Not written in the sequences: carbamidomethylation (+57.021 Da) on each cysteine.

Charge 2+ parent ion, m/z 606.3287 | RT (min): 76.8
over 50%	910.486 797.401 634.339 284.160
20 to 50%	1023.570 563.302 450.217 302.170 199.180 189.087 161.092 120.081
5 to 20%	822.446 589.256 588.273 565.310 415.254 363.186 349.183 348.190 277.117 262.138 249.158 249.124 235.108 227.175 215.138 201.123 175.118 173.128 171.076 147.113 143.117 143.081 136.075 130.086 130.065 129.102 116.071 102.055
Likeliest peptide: TSILYALSTDK, very strong
Modifications: none
Molecular formula: C54H90N12O19
Monoisotopic mass: 1210.6445 Da
Cleavages seen: 9 of 10
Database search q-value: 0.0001
Order not fixed by the main ion series: T1-S2
Identified fragments: 129.10 (y_1-H2O), 130.09 (y_1-NH3), 136.08 (imm. Y), 147.11 (y_1), 161.09 (a_2), 171.08 (b_2-H2O), 173.13 (internal SI-CO), 189.09 (b_2), 199.18 (internal IL-CO), 201.12 (internal SI), 227.18 (internal IL), 235.11 (internal YA), 262.14 (y_2), 284.16 (b_3-H2O), 302.17 (b_3), 348.19 (internal LYA), 363.19 (y_3), 415.25 (b_4), 450.22 (y_4), 563.30 (y_5), 634.34 (y_6), 797.40 (y_7), 910.49 (y_8), 1023.57 (y_9)

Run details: The sample was sourced from Marchantia polymorpha. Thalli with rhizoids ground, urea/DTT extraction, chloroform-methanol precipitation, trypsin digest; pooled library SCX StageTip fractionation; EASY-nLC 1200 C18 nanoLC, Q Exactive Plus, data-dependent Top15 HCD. The sample: run type: fraction series; material: thallus with rhizoids; pooled conditions: Tak-1, Tak-2, Mpfer-1, Mpmri-1; extract: strong cation exchange fractionation; fraction: SCX fraction 6. Digestion was done with trypsin. Tandem mass spectra were obtained on Q Exactive Plus by means of HCD fragmentation.